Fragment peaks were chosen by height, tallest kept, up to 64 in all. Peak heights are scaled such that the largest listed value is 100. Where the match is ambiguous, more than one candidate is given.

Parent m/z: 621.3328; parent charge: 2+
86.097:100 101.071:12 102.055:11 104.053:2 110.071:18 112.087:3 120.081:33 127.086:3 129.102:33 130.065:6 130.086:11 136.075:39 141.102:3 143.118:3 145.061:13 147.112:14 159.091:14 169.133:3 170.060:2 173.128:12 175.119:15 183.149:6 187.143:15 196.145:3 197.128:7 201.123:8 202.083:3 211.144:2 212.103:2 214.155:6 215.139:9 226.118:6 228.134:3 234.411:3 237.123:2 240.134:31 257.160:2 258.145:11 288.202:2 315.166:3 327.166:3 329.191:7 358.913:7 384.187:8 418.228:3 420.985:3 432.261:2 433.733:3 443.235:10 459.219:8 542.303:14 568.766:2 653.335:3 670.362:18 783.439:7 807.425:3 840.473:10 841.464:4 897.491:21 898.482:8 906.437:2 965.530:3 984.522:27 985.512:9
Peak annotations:
y1 175.12
y3 329.19
y4 443.24
y5 542.30
y6 670.36
y7 783.44
y8 840.47
y9 897.49
y10 984.52
b1 145.06
b2 258.15
b5 459.22
y6-NH3 653.34
b2-H2O 240.13
b3-H2O 327.17
b4-H2O 384.19
LS-CO internal 173.13
LS internal 201.12
SGG internal 202.08
QV internal 228.13
LSGG internal 315.17
Imm-L/I 86.10
Imm-Q 101.07
Imm-R-NH3 112.09
Plausible peptides: {"[+43.0058]-TLSGGIQVNGPR": "99%"}
Mods: carbamylation on the N-terminus | Elemental formula: C51H88N18O18 | Theoretical neutral mass: 1240.6524 Da | Protein: Guanylate-binding protein 1 (GBP1, P32455) | Protein's organism: Homo sapiens | Observed mass: 1240.651 Da | Residues whose order the peaks leave open: G10-P11

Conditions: Species of origin: Homo sapiens. Sample conditions: material: lung tissue; clinical group: lung squamous cell carcinoma tumor; method: label-free LC-MS/MS, Q Exactive, basic reversed-phase fractionation; fraction: bRPLC fraction 02. Proteins were cut into peptides with trypsin. Acquired with HCD fragmentation.